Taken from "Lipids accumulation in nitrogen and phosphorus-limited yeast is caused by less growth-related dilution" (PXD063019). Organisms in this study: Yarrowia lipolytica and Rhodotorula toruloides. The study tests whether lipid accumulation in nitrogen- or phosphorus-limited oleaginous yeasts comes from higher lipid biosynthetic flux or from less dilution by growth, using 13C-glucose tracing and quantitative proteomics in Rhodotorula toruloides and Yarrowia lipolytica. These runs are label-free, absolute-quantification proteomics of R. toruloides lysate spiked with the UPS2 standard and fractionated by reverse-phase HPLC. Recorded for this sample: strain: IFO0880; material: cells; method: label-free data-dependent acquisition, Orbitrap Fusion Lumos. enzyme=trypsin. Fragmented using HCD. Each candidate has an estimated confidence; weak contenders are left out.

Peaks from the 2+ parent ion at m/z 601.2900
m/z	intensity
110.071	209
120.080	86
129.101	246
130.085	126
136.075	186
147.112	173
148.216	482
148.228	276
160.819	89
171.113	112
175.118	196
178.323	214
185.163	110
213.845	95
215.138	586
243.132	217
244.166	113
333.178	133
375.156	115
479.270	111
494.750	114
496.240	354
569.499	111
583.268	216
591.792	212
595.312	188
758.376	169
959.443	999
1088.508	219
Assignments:
147.11 → y1 +K
333.18 → y3 +AD
496.24 → y4 +Y
595.31 → y5 +V
758.38 → y6 +Y
959.44 → y8 +SN
1088.51 → y9 +E
243.13 → b2 +LE
129.10 → y1-H2O
130.09 → y1-NH3
215.14 → a2
136.08 → imm. Y
Leading candidate: LESNYVYADK (high)
Precursor error: -0.7 ppm | Backbone bonds with an ion: 7 of 9 | Precursor neutral mass: 1200.565 Da